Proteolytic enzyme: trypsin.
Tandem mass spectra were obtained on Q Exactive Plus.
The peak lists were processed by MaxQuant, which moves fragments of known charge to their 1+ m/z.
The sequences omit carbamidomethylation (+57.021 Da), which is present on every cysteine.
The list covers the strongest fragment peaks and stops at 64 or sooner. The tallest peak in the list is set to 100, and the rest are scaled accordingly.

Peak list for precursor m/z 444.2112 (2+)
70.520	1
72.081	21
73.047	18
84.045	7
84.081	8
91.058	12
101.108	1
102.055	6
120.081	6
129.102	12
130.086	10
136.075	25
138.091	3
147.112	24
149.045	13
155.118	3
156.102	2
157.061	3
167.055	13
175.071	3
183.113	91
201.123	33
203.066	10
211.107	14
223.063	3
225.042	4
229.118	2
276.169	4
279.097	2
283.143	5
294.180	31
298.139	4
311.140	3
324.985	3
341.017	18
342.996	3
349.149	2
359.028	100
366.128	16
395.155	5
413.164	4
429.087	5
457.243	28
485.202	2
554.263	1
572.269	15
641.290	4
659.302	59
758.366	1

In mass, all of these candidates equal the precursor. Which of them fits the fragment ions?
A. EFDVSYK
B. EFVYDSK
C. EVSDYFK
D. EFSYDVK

C: EVSDYFK.

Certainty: 0.99
Labelled peaks: 72.08 is Imm-V, 84.05 is Imm-E-H2O, 84.08 is Imm-K-NH3, 101.11 is Imm-K, 102.06 is a1, 120.08 is Imm-F, 129.10 is y1-H2O, 130.09 is y1-NH3, 136.08 is Imm-Y, 147.11 is y1, 175.07 is internal SD-CO, 201.12 is a2, 203.07 is internal SD, 211.11 is b2-H2O, 229.12 is b2, 276.17 is y2-H2O, 279.10 is internal DY, 283.14 is internal YF-CO, 294.18 is y2, 298.14 is b3-H2O, 311.14 is internal YF, 366.13 is internal SDY, 413.16 is b4-H2O, 457.24 is y3, 554.26 is y4-H2O, 572.27 is y4, 641.29 is y5-H2O, 659.30 is y5, 758.37 is y6